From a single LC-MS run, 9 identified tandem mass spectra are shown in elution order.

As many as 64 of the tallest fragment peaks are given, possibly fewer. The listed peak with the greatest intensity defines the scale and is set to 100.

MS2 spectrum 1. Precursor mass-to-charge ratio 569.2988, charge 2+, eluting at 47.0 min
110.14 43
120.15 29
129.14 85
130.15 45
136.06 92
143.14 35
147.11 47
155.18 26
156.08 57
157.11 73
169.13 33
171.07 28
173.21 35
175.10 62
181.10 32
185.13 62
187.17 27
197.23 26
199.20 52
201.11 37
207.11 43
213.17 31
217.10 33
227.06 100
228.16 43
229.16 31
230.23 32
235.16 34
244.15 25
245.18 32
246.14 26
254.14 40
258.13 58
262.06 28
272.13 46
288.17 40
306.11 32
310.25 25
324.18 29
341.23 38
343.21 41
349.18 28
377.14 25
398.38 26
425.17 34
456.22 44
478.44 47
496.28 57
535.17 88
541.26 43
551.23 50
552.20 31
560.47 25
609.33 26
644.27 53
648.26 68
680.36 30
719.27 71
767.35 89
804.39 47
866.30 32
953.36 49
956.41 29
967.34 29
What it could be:
* LASFAIGESSR (very strong)
Taxon: Salmonella phage | Order not shown by the fragments: L1-A2, G7-E8
Interpreted peaks: {"120.15": "Imm-F", "157.11": "a2", "175.10": "y1", "185.13": "b2", "244.15": "a3", "254.14": "b3-H2O", "262.06": "y2", "272.13": "b3", "349.18": "y3", "535.17": "y5", "560.47": "precursor-H2O^2", "648.26": "y6", "719.27": "y7", "866.30": "y8", "953.36": "y9"}

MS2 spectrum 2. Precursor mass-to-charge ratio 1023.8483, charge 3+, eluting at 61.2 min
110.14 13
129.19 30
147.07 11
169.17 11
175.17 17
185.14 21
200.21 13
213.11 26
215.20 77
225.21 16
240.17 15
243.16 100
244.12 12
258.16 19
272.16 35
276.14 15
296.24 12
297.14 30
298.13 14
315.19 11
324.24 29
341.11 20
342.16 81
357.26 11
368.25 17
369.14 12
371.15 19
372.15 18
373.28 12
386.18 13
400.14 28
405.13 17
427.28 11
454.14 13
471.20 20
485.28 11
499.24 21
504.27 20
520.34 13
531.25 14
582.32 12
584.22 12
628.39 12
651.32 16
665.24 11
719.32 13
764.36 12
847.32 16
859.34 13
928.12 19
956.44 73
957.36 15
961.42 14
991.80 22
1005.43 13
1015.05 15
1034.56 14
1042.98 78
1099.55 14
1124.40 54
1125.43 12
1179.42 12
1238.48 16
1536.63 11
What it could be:
* EIVLEQC[Carbamidomethyl]LPDQLQHQNPAPC[Carbamidomethyl]AEVKPR (very strong)
Order not shown by the fragments: E1-I2, L4-E5, Q6-C7, P9-Q11, L12-Q15, P17-A18, C20-A21
Interpreted peaks: {"110.14": "Imm-H", "175.17": "y1", "215.20": "a2", "243.16": "b2", "272.16": "y2", "324.24": "b3-H2O", "342.16": "b3", "400.14": "y3", "427.28": "a4", "499.24": "y4", "582.32": "y15^3", "584.22": "b5", "628.39": "y5", "859.34": "y7", "956.44": "y8", "957.36": "y8+i", "1042.98": "y18^2", "1099.55": "y19^2", "1124.40": "y10", "1125.43": "y10+i", "1179.42": "y20^2 or b10-H2O", "1238.48": "y11"}

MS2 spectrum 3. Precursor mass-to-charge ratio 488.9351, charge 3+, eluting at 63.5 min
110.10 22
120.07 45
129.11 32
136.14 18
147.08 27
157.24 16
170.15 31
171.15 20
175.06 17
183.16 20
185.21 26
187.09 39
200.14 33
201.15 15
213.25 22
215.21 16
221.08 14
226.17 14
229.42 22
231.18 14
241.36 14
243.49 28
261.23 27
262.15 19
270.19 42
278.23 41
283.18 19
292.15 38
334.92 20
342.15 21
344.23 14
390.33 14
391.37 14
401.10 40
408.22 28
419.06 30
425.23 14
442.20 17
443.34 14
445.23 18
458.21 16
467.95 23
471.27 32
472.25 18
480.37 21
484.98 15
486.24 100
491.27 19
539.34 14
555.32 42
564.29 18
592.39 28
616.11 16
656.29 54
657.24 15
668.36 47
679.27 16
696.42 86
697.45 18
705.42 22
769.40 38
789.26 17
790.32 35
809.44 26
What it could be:
* LRDTPILTFM[Oxidation]NK (very strong)
Order not shown by the fragments: L1-R2, D3-T4
Interpreted peaks: {"120.07": "Imm-F", "129.11": "y1-H2O", "147.08": "y1", "261.23": "y2", "270.19": "b2", "278.23": "y4^2", "292.15": "b5^2", "408.22": "y3", "442.20": "y7^2", "486.24": "b4", "555.32": "y4", "656.29": "y5", "657.24": "y5+i", "696.42": "b6", "697.45": "b6+i", "769.40": "y6", "809.44": "b7"}

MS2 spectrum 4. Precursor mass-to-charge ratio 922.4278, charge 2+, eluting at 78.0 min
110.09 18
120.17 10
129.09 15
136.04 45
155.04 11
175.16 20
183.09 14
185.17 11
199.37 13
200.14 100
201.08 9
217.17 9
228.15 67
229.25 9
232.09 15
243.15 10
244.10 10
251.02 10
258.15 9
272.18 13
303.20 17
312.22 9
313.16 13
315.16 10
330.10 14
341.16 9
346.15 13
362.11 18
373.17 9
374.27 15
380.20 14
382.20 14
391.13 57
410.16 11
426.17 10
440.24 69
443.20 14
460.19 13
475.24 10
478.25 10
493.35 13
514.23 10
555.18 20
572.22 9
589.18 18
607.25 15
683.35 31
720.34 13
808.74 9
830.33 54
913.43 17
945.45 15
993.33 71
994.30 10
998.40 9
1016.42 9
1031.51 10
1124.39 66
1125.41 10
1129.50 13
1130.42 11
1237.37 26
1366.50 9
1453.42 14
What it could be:
* NLYSELMYFQDHAGR (very strong)
Taxon: Salmonella phage | Order not shown by the fragments: N1-L2
Interpreted peaks: {"110.09": "Imm-H", "120.17": "Imm-F", "136.04": "Imm-Y", "175.16": "y1", "200.14": "a2", "228.15": "b2", "232.09": "y2", "303.20": "y3", "373.17": "b3-H2O", "374.27": "b3-NH3", "391.13": "b3", "440.24": "y4", "460.19": "b4-H2O", "478.25": "b4", "555.18": "y5", "589.18": "b5-H2O", "607.25": "b5", "683.35": "y6", "720.34": "b6", "808.74": "y13^2", "830.33": "y7", "913.43": "precursor-H2O^2", "993.33": "y8", "994.30": "y8+i", "1124.39": "y9", "1125.41": "y9+i", "1237.37": "y10", "1366.50": "y11", "1453.42": "y12"}

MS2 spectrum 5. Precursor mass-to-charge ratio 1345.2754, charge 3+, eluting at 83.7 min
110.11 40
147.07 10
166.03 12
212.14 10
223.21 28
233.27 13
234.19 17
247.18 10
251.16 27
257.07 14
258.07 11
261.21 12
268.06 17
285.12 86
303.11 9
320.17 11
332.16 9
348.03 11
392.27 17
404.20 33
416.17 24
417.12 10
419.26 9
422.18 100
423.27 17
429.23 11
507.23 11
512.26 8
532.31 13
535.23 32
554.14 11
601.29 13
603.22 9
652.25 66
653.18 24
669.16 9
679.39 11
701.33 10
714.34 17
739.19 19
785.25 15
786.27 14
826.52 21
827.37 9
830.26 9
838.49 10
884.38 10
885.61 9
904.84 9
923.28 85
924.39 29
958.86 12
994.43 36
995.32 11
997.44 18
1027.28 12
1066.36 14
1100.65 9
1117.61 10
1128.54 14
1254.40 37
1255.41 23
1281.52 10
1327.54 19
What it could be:
* FHHISTDEVYGDLHTADDFFTETTPYAPSSPYSASK (strong)
Order not shown by the fragments: F1-H2, S5-D7, E8-D12, L13-D18, F19-T24, P25-Y26, P28-S29, P31-Y32, S33-A34
Interpreted peaks: {"110.11": "Imm-H", "147.07": "y1", "234.19": "y2", "257.07": "a2", "285.12": "b2", "392.27": "y4", "404.20": "b3-H2O", "422.18": "b3", "423.27": "b3+i", "507.23": "a4", "535.23": "b4", "652.25": "y6", "653.18": "y6+i", "701.33": "b12^2", "739.19": "y7", "826.52": "y8 or b14^2", "838.49": "b7", "923.28": "y9", "924.39": "y9+i", "994.43": "y10", "995.32": "y10+i", "1027.28": "b18^2", "1066.36": "b9 or y29^3", "1254.40": "y12", "1255.41": "y12+i"}

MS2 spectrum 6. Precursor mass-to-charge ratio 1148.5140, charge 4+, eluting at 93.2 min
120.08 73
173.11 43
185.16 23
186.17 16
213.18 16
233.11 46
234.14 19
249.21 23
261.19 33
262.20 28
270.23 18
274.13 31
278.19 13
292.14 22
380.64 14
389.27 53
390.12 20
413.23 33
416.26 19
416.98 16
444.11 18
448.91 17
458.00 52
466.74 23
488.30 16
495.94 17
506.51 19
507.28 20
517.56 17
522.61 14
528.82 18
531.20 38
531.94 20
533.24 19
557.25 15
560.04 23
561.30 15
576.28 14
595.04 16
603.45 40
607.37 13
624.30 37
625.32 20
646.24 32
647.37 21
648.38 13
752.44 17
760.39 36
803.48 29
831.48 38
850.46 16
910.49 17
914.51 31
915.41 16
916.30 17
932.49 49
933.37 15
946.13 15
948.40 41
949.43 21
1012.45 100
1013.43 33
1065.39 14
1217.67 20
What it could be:
* M[Oxidation]RNDINATFGSAPSIDLYNNYHPEYFAFGGAEPYQM[Oxidation]NESK (strong)
Order not shown by the fragments: M1-D4, F9-L17, Y18-E32, P33-Y34, M36-E38, S39-K40
Interpreted peaks: {"120.08": "Imm-F", "234.14": "y2", "380.64": "b6^2", "416.26": "b7^2", "466.74": "b8^2", "533.24": "b4", "624.30": "y5", "625.32": "y5+i", "646.24": "b5", "752.44": "y6", "760.39": "b6", "831.48": "b7", "910.49": "b17^2", "932.49": "b8", "933.37": "b8+i", "1012.45": "y8", "1013.43": "y8+i"}

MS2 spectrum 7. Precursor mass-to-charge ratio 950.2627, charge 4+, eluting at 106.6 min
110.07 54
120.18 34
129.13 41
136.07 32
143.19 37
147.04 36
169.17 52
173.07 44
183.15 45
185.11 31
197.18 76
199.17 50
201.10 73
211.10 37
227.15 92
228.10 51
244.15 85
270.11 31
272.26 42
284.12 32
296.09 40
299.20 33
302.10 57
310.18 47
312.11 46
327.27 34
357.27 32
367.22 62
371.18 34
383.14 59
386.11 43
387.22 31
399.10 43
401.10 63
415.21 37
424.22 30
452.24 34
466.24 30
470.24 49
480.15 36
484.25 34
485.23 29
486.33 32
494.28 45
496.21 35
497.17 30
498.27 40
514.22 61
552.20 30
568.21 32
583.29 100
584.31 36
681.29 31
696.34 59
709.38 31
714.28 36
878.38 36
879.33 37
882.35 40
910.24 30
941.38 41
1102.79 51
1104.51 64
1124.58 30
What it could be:
* VTEALSIPVIGIGAGNVTDGQILVMHDAFGITGGHIPK (strong)
Order not shown by the fragments: V1-T2, E3-A4, S6-I7, P8-V17, T18-I31, T32-G34
Interpreted peaks: {"110.07": "Imm-H", "120.18": "Imm-F", "129.13": "y1-H2O", "147.04": "y1", "173.07": "a2", "201.10": "b2", "244.15": "y2", "302.10": "a3", "357.27": "y3", "401.10": "b4", "494.28": "y4", "514.22": "b5", "709.38": "y7", "714.28": "b7", "1104.51": "y21^2"}

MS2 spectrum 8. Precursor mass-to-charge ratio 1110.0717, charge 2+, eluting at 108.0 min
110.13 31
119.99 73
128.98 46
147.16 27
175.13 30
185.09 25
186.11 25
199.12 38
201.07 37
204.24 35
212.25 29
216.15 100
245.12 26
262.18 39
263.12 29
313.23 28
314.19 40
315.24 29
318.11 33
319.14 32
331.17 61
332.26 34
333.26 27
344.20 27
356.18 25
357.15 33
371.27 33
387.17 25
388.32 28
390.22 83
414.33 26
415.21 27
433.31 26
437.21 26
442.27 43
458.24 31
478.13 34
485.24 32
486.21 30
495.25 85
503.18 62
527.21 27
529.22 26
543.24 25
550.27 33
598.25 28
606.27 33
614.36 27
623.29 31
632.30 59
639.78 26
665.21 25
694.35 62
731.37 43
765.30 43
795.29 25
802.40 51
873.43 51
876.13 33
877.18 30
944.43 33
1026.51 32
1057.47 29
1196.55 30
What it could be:
* IGFNASTGALDDLAAAVELGGEK (strong)
Taxon: Salmonella phage | Order not shown by the fragments: I1-F3, N4-D12, E18-L19, G20-E22
Interpreted peaks: {"119.99": "Imm-F", "128.98": "y1-H2O", "147.16": "y1", "318.11": "b3", "390.22": "y4", "414.33": "b4-H2O", "415.21": "b4-NH3", "485.24": "b5-H2O", "503.18": "b5 or y5", "529.22": "y11^2", "614.36": "y6-H2O", "632.30": "y6", "731.37": "y7", "802.40": "y8", "873.43": "y9", "944.43": "y10", "1057.47": "y11"}

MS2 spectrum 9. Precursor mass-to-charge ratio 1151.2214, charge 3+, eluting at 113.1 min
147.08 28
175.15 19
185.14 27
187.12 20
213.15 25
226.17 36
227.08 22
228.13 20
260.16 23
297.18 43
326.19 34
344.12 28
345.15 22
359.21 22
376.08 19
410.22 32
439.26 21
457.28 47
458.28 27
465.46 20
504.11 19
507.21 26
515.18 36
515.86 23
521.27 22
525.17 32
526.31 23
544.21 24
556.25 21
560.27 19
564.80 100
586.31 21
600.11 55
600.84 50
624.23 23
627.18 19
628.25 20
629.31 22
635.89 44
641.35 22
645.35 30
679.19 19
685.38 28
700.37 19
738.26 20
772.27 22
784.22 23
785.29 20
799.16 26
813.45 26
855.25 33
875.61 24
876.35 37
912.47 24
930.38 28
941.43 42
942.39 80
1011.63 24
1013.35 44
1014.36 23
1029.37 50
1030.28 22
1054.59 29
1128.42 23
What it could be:
* IVGTGC[Carbamidomethyl]ALSAVVAASC[Carbamidomethyl]ALPGAALDNVASAC[Carbamidomethyl]C[Carbamidomethyl]WMK (strong)
Order not shown by the fragments: I1-V2, G3-L8, S9-A10, S15-V26, C31-M33
Interpreted peaks: {"147.08": "y1", "185.14": "a2", "213.15": "b2", "410.22": "b5-H2O", "507.21": "y8^2", "560.27": "a6", "624.23": "y4", "635.89": "b14^2", "772.27": "b8", "784.22": "y5", "855.25": "y6", "912.47": "b10-H2O", "930.38": "b10", "942.39": "y7", "1013.35": "y8", "1014.36": "y8+i", "1029.37": "b11", "1030.28": "b11+i", "1128.42": "b12"}

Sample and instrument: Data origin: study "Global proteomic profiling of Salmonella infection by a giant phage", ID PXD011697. Species: Salmonella phage SPN3US. Conditions of this sample: material: cells; medium: M9CA medium with glucose. The proteins underwent trypsin digestion. Spectra from Orbitrap Fusion Lumos. Fragments were measured at unit resolution, so match them within 0.5 m/z.